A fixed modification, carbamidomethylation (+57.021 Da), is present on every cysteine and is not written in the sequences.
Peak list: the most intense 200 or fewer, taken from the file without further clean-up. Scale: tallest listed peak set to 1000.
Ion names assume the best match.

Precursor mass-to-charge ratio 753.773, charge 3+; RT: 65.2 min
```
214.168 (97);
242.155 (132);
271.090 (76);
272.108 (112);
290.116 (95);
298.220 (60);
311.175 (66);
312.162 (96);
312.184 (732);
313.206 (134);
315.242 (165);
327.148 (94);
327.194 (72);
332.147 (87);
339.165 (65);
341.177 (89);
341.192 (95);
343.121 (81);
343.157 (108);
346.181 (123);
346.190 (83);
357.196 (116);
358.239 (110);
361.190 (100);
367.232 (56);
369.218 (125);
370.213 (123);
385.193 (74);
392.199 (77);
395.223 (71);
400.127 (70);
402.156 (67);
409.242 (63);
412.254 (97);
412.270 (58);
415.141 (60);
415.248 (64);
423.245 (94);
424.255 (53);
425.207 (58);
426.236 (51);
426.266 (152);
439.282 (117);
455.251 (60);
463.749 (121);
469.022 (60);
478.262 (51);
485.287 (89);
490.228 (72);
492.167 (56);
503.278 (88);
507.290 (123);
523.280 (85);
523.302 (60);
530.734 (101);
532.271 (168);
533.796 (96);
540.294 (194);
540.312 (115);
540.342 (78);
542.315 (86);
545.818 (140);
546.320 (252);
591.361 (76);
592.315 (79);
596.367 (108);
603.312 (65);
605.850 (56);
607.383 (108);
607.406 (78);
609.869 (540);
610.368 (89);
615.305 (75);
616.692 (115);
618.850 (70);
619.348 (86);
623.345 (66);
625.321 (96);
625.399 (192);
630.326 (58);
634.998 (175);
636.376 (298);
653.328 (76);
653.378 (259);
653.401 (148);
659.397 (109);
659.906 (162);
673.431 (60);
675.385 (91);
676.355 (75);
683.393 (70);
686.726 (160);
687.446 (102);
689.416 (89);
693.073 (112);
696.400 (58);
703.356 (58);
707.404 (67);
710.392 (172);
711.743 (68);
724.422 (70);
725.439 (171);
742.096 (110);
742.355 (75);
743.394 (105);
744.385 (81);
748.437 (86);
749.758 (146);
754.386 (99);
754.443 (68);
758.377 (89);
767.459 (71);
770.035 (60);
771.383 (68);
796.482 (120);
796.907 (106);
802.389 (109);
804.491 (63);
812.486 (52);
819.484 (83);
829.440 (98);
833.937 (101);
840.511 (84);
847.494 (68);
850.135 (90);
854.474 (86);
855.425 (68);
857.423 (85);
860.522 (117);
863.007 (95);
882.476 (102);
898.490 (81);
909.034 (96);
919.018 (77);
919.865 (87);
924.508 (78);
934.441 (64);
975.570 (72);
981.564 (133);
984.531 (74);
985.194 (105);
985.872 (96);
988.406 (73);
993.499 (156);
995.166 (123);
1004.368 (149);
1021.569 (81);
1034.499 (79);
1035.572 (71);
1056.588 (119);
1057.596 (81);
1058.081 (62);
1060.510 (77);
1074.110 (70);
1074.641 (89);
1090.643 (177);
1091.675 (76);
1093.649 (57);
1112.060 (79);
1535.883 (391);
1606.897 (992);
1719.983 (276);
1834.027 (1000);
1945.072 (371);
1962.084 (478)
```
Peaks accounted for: -
Shortlist: no reliable match

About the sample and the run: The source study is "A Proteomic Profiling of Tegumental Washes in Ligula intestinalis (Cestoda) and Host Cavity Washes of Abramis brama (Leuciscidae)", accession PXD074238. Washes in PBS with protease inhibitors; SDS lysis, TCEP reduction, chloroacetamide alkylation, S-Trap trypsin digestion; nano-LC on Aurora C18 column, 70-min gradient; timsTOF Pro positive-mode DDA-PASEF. Sample details: extract: PBS wash with protease inhibitors. For digestion, trypsin was used. The mass spectrometer used for acquisition was timsTOF Pro.